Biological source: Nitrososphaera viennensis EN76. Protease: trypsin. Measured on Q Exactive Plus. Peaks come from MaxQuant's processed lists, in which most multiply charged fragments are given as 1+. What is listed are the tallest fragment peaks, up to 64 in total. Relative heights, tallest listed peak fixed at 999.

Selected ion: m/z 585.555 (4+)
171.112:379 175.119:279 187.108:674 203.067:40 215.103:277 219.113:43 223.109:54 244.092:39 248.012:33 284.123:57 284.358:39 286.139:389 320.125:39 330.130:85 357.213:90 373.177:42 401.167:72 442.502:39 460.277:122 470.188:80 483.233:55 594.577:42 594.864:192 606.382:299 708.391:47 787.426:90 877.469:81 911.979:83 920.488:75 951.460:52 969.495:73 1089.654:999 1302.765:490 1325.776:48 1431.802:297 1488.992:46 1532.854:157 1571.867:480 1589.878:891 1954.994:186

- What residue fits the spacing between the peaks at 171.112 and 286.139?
  The gap is 115.027, which matches aspartate (D), residue mass 115.027.

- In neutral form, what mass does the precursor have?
  It is 2338.191 Da, since (m/z − 1.00728) × 4 gives that value.

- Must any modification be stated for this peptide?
  Nope.

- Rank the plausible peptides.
  VADVDSYGTENVGIVVDKFRR
Est. probability: 99%

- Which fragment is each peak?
  y1 175.119
y4 606.382
y7(2+) 460.277
y9 1089.654
y10(2+) 594.864
y11 1302.765
y12 1431.802
y13 1532.854
y14 1589.878
y16(2+) 920.488
y17 1954.994
b2 171.112
b3 286.139
y14-H2O 1571.867
y16-NH3(2+) 911.979
y17-NH3(2+) 969.495
internal DV-CO 187.108
internal DS 203.067
internal DV 215.103
internal EN 244.092
internal DVD 330.130
internal ADVD 401.167